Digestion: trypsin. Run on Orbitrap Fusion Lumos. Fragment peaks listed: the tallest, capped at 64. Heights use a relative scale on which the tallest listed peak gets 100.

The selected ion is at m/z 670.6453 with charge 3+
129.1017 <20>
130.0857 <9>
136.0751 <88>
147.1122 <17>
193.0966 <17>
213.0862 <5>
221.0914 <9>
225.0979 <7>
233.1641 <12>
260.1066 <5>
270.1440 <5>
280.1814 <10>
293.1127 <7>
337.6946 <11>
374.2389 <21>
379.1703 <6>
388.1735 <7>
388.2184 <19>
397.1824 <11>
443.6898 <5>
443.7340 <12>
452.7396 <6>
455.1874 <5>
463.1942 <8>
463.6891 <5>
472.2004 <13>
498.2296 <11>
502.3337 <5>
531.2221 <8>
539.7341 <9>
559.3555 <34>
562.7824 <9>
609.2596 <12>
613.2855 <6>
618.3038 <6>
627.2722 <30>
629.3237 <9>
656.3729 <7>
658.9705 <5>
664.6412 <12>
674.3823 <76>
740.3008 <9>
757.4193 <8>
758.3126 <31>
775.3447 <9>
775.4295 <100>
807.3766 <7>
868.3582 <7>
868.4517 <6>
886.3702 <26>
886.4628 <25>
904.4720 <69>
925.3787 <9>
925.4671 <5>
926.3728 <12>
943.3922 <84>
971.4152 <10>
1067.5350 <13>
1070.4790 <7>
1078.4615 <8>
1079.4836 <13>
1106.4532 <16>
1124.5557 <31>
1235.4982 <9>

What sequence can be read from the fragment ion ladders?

The precursor at m/z 670.6453 with charge 3+ has a neutral mass of 2008.914 Da.

We read the y series from the C-terminus, starting from water plus a proton (19.018):
y1 147.1122: +128.0944 = K
y 374.2389: +227.1267 = a gap (could be A + R, or L/I + N, or Q + V, in either order)
y 502.3337: +128.0948 = K
y 559.3555: +57.0218 = G
y 674.3823: +115.0268 = D
y 775.4295: +101.0472 = T
y 904.4720: +129.0425 = E
y 1067.5350: +163.0630 = Y
y 1124.5557: +57.0207 = G
Whole peptide (MH+) minus the last y ion: 885.37 = a gap of unknown composition

b series | from N-terminus | start H+ (1.007):
b 397.1824: +396.1751 = a gap of unknown composition
b 498.2296: +101.0472 = T
b 627.2722: +129.0426 = E
b 758.3126: +131.0404 = M
b 886.3702: +128.0576 = Q
b 943.3922: +57.0220 = G
b 1106.4532: +163.0610 = Y
b 1235.4982: +129.0450 = E

Result: <396.1751>TEMQGYETDGK<227.1267>K, incomplete where a mass is shown.

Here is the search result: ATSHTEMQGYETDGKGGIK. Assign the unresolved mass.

The gap of 396.1751 is ATSH, calculated 396.176.
The gap of 227.1267 is GGI, calculated 227.127.
Total: 2008.916 Da calculated, 2008.914 Da from the precursor.

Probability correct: 0.99
Annotated peaks: 775.43 y8+ | 136.08 Imm-Y | 943.39 b9+ | 674.38 y7+ | 904.47 y9+ | 559.36 y6+ | 1124.56 y11+ | 758.31 b7+ | 627.27 b6+ | 886.37 b8+ | 886.46 y9-H2O+ | 374.24 y4+ | 129.10 y1-H2O+ | 388.22 y8++ | 147.11 y1+ | 193.10 int. GY-CO | 1106.45 b10+ | 1067.54 y10+ | 472.20 b9++ | 664.64 precursor-H2O+++ | 926.37 b9-NH3+ | 609.26 b6-H2O+ | 443.73 y9-H2O++ | 397.18 b4+ | 498.23 b5+ | 337.69 y7++ | 280.18 y6++ | 1235.50 b11+ | 562.78 y11++ | 221.09 int. GY | 925.38 b9-H2O+ | 740.30 b7-H2O+ | 130.09 y1-NH3+ | 757.42 y8-H2O+ | 1078.46 a10+ | 463.19 b9-H2O++ | 807.38 y15++ | 868.36 b8-H2O+ | 656.37 y7-H2O+ | 293.11 int. YE | 225.10 int. SH | 379.17 b4-H2O+ | 452.74 y9++ | 618.30 y12-NH3++ | 613.29 y17+++ | 502.33 y5+ | 443.69 b8++ | 260.11 int. MQ | 463.69 b9-NH3++ | 455.19 int. SHTE